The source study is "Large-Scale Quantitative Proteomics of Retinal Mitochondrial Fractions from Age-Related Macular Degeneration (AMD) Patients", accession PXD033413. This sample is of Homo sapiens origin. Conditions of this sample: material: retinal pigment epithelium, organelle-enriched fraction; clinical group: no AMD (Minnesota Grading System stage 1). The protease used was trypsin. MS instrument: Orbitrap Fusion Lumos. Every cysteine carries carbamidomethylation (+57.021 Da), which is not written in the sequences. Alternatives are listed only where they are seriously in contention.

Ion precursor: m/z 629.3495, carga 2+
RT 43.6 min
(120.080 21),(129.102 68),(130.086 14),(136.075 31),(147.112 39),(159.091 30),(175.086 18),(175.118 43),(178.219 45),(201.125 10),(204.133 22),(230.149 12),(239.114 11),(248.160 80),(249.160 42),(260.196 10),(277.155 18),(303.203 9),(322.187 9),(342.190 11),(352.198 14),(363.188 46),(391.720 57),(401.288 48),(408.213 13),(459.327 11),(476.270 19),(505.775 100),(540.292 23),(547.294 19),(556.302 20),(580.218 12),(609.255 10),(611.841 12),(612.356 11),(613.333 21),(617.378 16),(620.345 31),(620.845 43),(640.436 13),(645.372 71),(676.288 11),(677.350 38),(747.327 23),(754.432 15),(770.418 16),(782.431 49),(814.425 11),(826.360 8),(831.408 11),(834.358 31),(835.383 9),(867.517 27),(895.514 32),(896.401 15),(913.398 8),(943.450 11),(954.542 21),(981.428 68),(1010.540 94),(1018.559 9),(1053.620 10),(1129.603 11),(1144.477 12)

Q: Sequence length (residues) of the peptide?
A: The peptide is 10 residues long.

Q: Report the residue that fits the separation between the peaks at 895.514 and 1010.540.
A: The gap equals 115.026 and corresponds to aspartate (D), which has a residue mass of 115.027.

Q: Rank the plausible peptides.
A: RFELVHIDTK
Estimated probability: 99%

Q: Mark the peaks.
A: 120.080 immonium F; 129.102 y1-H2O; 130.086 y1-NH3; 147.112 y1; 230.149 y2-H2O; 248.160 y2; 363.188 y3; 391.720 b6 2+; 476.270 y4; 505.775 b8 2+; 547.294 b9-H2O 2+; 556.302 b9 2+; 613.333 y5; 617.378 a5; 620.345 precursor-H2O 2+; 620.845 precursor-NH3 2+; 645.372 b5; 754.432 a6; 782.431 b6; 867.517 a7; 895.514 b7; 1010.540 b8

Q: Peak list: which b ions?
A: b5, b6, b7, b8 and b9.